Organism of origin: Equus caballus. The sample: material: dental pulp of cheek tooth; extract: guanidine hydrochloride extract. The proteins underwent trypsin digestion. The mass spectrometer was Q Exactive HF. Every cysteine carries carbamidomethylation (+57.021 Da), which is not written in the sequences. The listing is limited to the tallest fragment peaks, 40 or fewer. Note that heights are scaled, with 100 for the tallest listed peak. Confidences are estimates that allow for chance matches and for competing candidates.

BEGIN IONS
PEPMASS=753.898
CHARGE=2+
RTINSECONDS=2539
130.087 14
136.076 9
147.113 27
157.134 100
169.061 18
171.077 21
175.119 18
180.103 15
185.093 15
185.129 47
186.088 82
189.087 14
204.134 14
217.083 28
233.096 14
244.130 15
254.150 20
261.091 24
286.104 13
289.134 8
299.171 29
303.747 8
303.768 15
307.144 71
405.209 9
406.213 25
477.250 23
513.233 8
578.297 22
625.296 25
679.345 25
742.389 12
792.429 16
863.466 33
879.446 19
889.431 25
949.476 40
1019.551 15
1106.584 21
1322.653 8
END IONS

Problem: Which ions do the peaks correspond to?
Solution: y1 +K = 147.113; y2 +C = 307.144; y3 +V = 406.213; y4 +A = 477.250; y5 +T = 578.297; y6 +T = 679.345; y7 +L = 792.429; y8 +A = 863.466; y10 +GV = 1019.551; y11 +S = 1106.584; y13 +SE = 1322.653; b2 +AI = 185.129; y1-NH3 = 130.087; y2-H2O = 289.134; b3-H2O = 254.150; a2 = 157.134; int SE-CO = 189.087; int SE = 217.083; int SGV = 244.130

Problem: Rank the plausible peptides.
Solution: AISESGVALTTAVCK - confident, 99%

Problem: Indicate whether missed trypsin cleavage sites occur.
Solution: Zero missed sites.

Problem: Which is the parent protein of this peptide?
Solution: Carboxylic ester hydrolase (LOC100051065, A0A3Q2LAR7), residues 243 to 257.